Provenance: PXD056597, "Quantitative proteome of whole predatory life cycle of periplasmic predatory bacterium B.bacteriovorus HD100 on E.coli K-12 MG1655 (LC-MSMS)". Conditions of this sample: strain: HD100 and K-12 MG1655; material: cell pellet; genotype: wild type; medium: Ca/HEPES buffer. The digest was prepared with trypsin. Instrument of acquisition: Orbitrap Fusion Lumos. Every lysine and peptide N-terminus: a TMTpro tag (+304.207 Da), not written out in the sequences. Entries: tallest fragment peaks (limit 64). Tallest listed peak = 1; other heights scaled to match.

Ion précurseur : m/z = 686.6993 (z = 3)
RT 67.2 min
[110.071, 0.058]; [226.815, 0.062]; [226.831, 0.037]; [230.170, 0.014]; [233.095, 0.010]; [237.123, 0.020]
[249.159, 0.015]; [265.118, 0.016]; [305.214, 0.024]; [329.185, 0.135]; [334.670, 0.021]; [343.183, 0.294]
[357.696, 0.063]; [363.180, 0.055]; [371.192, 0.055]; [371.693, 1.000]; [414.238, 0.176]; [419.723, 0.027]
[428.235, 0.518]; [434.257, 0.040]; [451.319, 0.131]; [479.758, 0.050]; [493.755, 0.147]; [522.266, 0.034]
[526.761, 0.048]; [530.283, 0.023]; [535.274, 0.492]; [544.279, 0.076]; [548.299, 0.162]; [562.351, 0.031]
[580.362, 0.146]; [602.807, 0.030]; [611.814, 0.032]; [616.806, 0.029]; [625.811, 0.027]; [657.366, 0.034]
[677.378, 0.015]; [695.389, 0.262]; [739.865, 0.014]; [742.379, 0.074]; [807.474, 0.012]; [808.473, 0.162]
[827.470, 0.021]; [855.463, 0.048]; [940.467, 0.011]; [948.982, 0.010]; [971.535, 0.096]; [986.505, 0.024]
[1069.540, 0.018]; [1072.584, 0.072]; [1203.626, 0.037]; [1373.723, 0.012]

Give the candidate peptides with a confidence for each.
ENHGLMTYLDEK
ID confidence: 99%
Close rivals: none

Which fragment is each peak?
371.693: b(4)++, 428.235: b(5)++, 535.274: b(7)-H2O++, 343.183: b(3)++, 695.389: y(3), 548.299: b(2), 808.473: y(4), 493.755: b(6)++, 580.362: y(2), 451.319: y(1), 971.535: y(5), 544.279: b(7)++, 742.379: b(4), 1072.584: y(6), 110.071: imm H, 363.180: b(4)-NH3++, 855.463: b(5), 434.257: b(1), 1203.626: y(7), 657.366: a(3), 562.351: y(2)-H2O, 616.806: b(8)-H2O++, 625.811: b(8)++, 419.723: b(5)-NH3++, 305.214: whole tag, 986.505: b(6), 827.470: a(5), 334.670: b(3)-NH3++, 237.123: int. TY-CO, 1069.540: b(7)-H2O, 265.118: int. TY, 677.378: y(3)-H2O, 739.865: b(10)++, 1373.723: y(9), 233.095: int. MT